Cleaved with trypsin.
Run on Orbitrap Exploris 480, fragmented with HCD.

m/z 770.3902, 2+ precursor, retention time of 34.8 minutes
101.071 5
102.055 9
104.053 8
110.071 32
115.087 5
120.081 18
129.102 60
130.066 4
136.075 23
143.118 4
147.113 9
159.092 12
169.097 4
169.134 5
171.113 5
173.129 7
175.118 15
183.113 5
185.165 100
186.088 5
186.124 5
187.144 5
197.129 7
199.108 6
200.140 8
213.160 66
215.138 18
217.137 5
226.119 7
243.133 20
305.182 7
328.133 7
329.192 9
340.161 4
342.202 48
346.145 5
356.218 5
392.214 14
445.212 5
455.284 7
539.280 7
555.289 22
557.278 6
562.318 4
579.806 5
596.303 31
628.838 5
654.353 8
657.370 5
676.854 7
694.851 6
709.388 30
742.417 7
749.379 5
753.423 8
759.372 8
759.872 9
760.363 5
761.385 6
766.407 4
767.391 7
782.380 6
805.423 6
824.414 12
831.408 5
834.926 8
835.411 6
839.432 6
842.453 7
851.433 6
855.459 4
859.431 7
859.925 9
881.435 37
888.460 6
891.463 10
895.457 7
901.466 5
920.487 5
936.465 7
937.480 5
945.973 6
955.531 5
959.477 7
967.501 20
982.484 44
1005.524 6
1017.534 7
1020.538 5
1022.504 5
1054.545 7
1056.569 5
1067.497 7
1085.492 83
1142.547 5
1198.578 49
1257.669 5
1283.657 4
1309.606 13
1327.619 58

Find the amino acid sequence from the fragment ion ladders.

The 2+ precursor ion, m/z 770.3902, has neutral mass 1538.766 Da.

y ladder, read from the C-terminal end, beginning with water plus a proton (19.018):
y1 147.113: +128.095 = K
y3 305.182: +158.069 = a mass that would fit A + S, or G + T
y4 392.214: +87.032 = S
y5 539.280: +147.066 = F
y6 596.303: +57.023 = G
y7 709.388: +113.085 = L/I
y8 824.414: +115.026 = D
y9 881.435: +57.021 = G
y10 982.484: +101.049 = T
y11 1085.492: +103.008 = C
y12 1198.578: +113.086 = L/I
y13 1327.619: +129.041 = E
Delta (MH+ - last y): 212.15 = a mass that would fit L/I + V

We read the b series from the N-terminus, starting from a proton (1.007):
b2 213.160: +212.153 = a mass that would fit L/I + V
b3 342.202: +129.042 = E
b4 455.284: +113.082 = L/I

So far the sequence reads [212.153]ELCTGDLGFS[158.069]K, with masses in place of the unread parts. Read L as L or I.

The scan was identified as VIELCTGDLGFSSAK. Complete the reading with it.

212.153: VI, 212.152 by calculation
158.069: SA, 158.069 by calculation
The whole peptide comes to 1538.765 Da, against 1538.766 measured.

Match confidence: very high
What each peak is: 102.055 [Imm-E], 120.081 [Imm-F], 129.102 [y1-H2O], 143.118 [int(LG-CO)], 147.113 [y1], 171.113 [int(LG)], 185.165 [a2], 200.140 [y2-H2O], 213.160 [b2], 215.138 [int(IE-CO)], 243.133 [int(IE)], 305.182 [y3], 328.133 [int(ELC-H2O)], 342.202 [b3], 346.145 [int(ELC)], 356.218 [int(IEL)], 392.214 [y4], 455.284 [b4], 539.280 [y5], 596.303 [y6], 709.388 [y7], 761.385 [prec-H2O 2+], 824.414 [y8], 881.435 [y9], 982.484 [y10], 1085.492 [y11], 1198.578 [y12], 1309.606 [y13-H2O], 1327.619 [y13]